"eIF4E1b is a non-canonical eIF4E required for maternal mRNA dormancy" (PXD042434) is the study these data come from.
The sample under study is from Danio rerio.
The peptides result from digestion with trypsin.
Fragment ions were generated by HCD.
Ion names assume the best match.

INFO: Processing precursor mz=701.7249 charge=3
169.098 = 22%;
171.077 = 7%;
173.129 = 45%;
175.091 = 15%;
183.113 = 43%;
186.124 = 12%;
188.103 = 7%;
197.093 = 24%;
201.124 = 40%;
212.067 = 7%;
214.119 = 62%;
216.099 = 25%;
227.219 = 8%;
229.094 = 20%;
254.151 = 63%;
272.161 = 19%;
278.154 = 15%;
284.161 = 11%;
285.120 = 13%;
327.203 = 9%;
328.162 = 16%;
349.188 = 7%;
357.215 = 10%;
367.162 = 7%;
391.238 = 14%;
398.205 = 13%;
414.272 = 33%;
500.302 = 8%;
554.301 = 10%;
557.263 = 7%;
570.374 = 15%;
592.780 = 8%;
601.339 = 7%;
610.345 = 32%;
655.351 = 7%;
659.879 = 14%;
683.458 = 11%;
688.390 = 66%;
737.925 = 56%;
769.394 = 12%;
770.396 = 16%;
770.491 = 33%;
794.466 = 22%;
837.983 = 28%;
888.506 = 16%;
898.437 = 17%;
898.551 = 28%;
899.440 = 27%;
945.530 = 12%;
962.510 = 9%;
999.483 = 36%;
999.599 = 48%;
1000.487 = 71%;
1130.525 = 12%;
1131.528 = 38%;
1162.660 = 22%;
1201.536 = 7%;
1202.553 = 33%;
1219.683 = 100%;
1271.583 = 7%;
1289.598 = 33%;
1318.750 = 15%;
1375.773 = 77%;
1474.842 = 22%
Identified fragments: y4 414.272; y5 570.374; y6 683.458; y7 770.491; y8 898.551; y9 999.599; y9^2+ 500.302; y10 1162.660; y11 1219.683; y11^2+ 610.345; y12 1318.750; y12^2+ 659.879; y13 1375.773; y13^2+ 688.390; y14 1474.842; y14^2+ 737.925; y15^2+ 794.466; y16^2+ 837.983; y17^2+ 888.506; y18^2+ 945.530; b2 214.119; b3 328.162; y11-H2O^2+ 601.339; b2-NH3 197.093; a2 186.124; NT-CO internal 188.103; NT internal 216.099; NN internal 229.094; SLVG internal 357.215
Leading candidate: VNNTSLVGVGYTQSLRPGIK (0.99)
PTMs: none
Elemental formula: C92H155N27O29
Calculated mass: 2102.1484 Da
Mass error: +2.1 ppm
Matched intensity: 54%
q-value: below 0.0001
Protein: Non-selective voltage-gated ion channel VDAC2 (vdac2, Q8AWD0)
Location: 237-256
Organism: Danio rerio
Observed mass: 2102.153 Da
Stretches of unproven order: V1-N2, P17-K20
Apparently also in the isolation window: LSAMTENTYLMK, 2+, precursor 701.34. Ions: b2 201.124; b3 272.161; y2 278.154; y3 391.238; y4 554.301; y5 655.351; y6 769.394; y7 898.437; y8 999.483; y9 1130.525